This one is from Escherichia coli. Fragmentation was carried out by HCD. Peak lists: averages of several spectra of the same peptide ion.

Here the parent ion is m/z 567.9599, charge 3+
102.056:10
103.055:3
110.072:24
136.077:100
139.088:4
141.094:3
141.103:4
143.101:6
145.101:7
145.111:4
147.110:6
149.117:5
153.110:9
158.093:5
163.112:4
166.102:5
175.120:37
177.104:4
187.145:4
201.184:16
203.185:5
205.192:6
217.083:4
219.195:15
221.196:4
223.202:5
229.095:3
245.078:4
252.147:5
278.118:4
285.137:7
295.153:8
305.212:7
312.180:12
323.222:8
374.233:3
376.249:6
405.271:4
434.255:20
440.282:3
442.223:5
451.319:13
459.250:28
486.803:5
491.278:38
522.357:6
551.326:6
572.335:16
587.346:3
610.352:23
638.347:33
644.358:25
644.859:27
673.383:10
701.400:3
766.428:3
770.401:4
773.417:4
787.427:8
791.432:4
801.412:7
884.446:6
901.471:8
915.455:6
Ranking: {"[+304.2054]-EGFYNNTIFHR": "99%"}
Source protein: Peptidyl-prolyl cis-trans isomerase B (ppiB, P23869); Position in protein: 33-43
Labelled peaks: immonium Y = 136.077; b2 = 491.278; y1 = 175.120; b3 = 638.347; y3 = 459.250; immonium H = 110.072; a3 = 610.352; b1 = 434.255; y4 = 572.335; y2 = 312.180; y5 = 673.383; immonium E = 102.056; y6 = 787.427; y2-NH3 = 295.153; y7 = 901.471; intact tag = 305.212; b4 = 801.412; internal FH = 285.137; b5 = 915.455; y7-NH3 = 884.446; y1-NH3 = 158.093; y3-NH3 = 442.223; a4 = 773.417; y6-NH3 = 770.401; internal YN = 278.118; internal NN = 229.095